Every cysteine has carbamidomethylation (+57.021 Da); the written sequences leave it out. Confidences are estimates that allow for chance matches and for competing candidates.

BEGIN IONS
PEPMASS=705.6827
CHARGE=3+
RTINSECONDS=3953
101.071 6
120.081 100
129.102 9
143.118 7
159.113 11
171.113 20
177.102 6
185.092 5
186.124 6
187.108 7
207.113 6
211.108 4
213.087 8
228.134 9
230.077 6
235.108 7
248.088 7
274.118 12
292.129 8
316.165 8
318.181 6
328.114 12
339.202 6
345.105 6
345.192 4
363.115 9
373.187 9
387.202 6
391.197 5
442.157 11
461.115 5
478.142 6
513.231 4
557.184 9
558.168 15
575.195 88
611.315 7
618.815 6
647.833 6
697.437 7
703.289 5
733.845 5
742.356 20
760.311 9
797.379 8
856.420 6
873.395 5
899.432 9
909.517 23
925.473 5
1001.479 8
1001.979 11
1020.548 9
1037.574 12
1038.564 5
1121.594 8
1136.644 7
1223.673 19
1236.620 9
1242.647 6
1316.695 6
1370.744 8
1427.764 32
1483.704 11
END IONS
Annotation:
101.071	Imm-Q
120.081	Imm-F
143.118	a2
159.113	SV-CO internal
171.113	b2
185.092	PD-CO internal
186.124	GK internal
187.108	SV internal
207.113	FS-CO internal
213.087	PD internal
228.134	VQ internal
230.077	y2-H2O
235.108	FS internal
248.088	y2
274.118	GFS-H2O internal
292.129	GFS internal
318.181	b3
328.114	PDN[Deamidated] internal
345.105	y3-H2O
363.115	y3
387.202	b4-H2O
391.197	GFSV internal
442.157	PDN[Deamidated]N internal
461.115	y4-NH3
478.142	y4
557.184	y5-H2O
558.168	y5-NH3
575.195	y5
611.315	PDRLE internal
703.289	y6
733.845	y13-NH3^2+
742.356	y13^2+
760.311	y7
797.379	y14-H2O^2+
873.395	y8
899.432	y16^2+
925.473	b17-H2O^2+
1001.479	y18^2+
1001.979	y18^2+ iso1
1242.647	b11
1483.704	y13
Match: IGFSVQPDRLELGKPDN[Deamidated]ND
Match confidence: 0.95
Also possible: none in contention
Mods: deamidation on N17
Elemental formula: C91H143N25O33
Monoisotopic mass: 2114.0280 Da
Mass error: -0.8 ppm
Bonds covered: 11 of 18
Precursor neutral mass: 2114.026 Da
Order not fixed by the main ion series: S4-Q6, P7-E11, N18-D19

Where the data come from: Organism(s): Homo sapiens. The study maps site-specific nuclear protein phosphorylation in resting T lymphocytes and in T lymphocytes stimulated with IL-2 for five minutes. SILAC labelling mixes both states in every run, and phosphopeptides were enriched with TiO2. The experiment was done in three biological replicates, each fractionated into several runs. Sample details: material: T lymphocyte nuclei; silac mix: resting vs IL-2 stimulated 5 min. The fragments were produced by HCD.